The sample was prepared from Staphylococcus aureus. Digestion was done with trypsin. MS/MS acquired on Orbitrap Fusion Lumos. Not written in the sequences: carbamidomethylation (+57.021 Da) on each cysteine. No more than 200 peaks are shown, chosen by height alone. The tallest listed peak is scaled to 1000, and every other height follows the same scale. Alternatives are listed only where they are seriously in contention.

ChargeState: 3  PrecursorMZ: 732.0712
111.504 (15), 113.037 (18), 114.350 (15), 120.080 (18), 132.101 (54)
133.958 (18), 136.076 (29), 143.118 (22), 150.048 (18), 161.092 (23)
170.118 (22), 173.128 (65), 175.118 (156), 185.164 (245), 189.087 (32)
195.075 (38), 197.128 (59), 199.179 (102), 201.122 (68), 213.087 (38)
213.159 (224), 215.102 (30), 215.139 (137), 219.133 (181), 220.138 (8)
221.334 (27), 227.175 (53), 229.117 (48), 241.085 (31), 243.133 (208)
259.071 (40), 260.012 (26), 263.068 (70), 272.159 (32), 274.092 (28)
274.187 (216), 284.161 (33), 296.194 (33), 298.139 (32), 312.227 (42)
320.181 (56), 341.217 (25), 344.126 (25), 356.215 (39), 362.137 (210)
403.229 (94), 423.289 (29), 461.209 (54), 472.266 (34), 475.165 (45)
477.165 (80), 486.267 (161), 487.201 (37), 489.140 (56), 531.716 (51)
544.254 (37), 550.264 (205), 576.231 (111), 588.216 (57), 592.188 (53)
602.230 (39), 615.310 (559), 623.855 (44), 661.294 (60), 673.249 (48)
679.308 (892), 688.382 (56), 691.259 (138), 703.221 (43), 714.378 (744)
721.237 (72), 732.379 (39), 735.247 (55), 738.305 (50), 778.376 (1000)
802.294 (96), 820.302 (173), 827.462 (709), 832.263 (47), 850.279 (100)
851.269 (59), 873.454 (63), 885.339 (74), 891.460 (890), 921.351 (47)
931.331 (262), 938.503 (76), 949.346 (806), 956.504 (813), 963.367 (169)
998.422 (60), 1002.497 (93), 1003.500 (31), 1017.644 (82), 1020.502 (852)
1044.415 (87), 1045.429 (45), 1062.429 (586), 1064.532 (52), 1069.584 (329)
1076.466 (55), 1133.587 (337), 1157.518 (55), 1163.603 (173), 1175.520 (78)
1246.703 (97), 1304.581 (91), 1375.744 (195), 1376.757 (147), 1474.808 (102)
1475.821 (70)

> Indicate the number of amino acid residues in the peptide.
20 residues in total.

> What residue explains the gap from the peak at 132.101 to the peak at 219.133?
Delta = 87.032; match: serine (S) (residue mass 87.032).

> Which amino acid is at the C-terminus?
Leucine or isoleucine (L/I)

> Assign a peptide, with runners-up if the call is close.
VLVTLLHQLNDEVETGLTSL (confident)

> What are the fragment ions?
132.10: y1+ | 185.16: a2+ | 201.12: y2-H2O+ | 213.16: b2+ | 219.13: y2+ | 220.14: y2+ 13C | 272.16: int. TGL | 312.23: b3+ | 320.18: y3+ | 472.27: y5-H2O+ | 623.86: b11++ | 688.38: b12++ | 778.38: y14++ | 891.46: y16++ | 1017.64: b9+ | 1246.70: b11+ | 1375.74: b12+ | 1376.76: b12+ 13C | 1474.81: b13+ | 1475.82: b13+ 13C